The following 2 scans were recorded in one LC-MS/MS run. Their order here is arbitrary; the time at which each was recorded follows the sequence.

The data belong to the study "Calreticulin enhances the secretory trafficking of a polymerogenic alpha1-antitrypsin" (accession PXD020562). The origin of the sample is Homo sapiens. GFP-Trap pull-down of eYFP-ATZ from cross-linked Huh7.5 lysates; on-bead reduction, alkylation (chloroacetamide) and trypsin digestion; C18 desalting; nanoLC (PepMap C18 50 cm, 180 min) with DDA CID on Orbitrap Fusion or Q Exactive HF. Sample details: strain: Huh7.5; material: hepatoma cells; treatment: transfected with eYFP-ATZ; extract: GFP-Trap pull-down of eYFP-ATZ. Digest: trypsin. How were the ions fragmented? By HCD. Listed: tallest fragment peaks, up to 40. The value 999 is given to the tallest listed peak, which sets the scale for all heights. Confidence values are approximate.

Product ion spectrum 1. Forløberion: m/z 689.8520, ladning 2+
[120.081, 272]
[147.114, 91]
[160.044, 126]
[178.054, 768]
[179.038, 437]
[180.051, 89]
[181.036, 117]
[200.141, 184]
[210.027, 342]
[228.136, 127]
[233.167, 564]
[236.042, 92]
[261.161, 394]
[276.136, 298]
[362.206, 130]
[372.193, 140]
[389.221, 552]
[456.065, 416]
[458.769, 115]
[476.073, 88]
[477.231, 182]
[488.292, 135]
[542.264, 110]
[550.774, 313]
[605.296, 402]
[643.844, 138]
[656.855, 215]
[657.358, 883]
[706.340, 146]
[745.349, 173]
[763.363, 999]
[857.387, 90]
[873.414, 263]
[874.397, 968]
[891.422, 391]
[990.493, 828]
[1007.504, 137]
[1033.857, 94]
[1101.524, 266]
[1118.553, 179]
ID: LFQVQGTGAN[Deamidated]NTK
P(correct): 0.98
Assignments:
120.081  imm. F
147.114  y1
200.141  internal QV-CO
228.136  internal QV
233.167  a2
261.161  b2
276.136  internal FQ
362.206  y3
372.193  b3-NH3
389.221  b3
477.231  y4
488.292  b4
550.774  y11-H2O 2+
605.296  y6
706.340  y7
745.349  y8-H2O
763.363  y8
873.414  y9-H2O
874.397  y9-NH3
891.422  y9
990.493  y10
1101.524  y11-NH3
1118.553  y11
RT: 64.9 min

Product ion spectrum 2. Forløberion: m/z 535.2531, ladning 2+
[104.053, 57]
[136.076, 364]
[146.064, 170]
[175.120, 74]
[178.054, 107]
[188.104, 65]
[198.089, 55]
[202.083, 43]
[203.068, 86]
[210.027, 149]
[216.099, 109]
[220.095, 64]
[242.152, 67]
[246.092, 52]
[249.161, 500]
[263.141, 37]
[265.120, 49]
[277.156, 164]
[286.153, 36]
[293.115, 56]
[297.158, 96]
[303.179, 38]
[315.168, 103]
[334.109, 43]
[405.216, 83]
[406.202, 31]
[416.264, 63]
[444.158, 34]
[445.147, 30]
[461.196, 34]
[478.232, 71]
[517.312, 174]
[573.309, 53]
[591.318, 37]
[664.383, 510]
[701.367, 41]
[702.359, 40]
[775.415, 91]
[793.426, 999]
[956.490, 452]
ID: NTVYLQMNS
P(correct): 0.99
Assignments:
104.053  imm. M
136.076  imm. Y
188.104  a2
198.089  b2-H2O
202.083  y2-H2O
203.068  y2-NH3
216.099  b2
220.095  y2
297.158  b3-H2O
315.168  b3
334.109  y3-NH3
405.216  internal YLQ
478.232  b4
573.309  b5-H2O
591.318  b5
701.367  b6-H2O
RT: 92.8 min